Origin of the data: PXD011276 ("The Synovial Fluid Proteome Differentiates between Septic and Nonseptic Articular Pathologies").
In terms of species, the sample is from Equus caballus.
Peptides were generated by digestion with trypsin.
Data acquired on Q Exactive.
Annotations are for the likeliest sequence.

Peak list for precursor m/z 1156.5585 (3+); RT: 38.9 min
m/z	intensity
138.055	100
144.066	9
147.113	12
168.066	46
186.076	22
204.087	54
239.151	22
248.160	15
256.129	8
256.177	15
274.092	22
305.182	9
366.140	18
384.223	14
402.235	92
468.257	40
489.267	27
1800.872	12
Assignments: 402.235 -> y4 | 468.257 -> b4 | 489.267 -> y5 | 239.151 -> b2-NH3 | 256.177 -> b2 | 248.160 -> y2 | 384.223 -> y4-H2O | 1800.872 -> b17 | 147.113 -> y1 | 305.182 -> y3 | 256.129 -> int(PGT)
Peptide call: VRPDSSGHGNTRPINPDWGTFEEVSGSVSPGTK
Conf.: 90%
Molecular formula: C148H227N45O52 | Calculated monoisotopic mass: 3466.6502 Da | Precursor mass error: +1.0 ppm | Bonds covered: 8 of 32 | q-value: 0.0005 | Residues the ladder does not order: V1-R2, P3-D4, S5-D17, W18-V28